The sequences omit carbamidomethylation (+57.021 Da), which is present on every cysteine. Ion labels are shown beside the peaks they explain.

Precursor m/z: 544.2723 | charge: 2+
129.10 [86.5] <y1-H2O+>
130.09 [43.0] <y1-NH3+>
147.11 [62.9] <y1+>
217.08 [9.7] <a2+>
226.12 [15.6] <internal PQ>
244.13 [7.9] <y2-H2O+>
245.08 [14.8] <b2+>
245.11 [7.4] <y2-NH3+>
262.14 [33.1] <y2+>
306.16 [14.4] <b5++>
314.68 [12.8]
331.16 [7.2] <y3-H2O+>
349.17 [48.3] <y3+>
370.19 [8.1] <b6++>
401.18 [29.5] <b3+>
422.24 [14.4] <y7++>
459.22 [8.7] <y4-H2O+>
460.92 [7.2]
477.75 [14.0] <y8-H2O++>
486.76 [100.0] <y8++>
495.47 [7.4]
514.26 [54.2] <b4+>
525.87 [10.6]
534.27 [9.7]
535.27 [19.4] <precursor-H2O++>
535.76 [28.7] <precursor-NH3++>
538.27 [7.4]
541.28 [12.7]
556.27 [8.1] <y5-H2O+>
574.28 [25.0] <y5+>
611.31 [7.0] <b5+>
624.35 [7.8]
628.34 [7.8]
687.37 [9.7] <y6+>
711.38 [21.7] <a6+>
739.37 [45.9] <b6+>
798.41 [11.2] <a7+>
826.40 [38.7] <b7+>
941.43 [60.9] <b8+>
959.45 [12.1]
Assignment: DERLPQSDK
Assignment confidence: confident
Other contenders: none
Monoisotopic mass: 1086.5306 Da
Matched intensity: 90%
Residues the ladder does not order: none

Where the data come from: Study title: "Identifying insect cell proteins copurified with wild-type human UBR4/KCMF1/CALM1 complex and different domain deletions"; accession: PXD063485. Taxonomy: Trichoplusia ni. Sample details: strain: High Five cells; material: purified recombinant human UBR4/KCMF1/CALM1 complex with copurified insect proteins; extract: HisTrap affinity and size-exclusion purification. The protease here was Asp-N. MS instrument: Orbitrap Exploris 480 | fragmentation: HCD.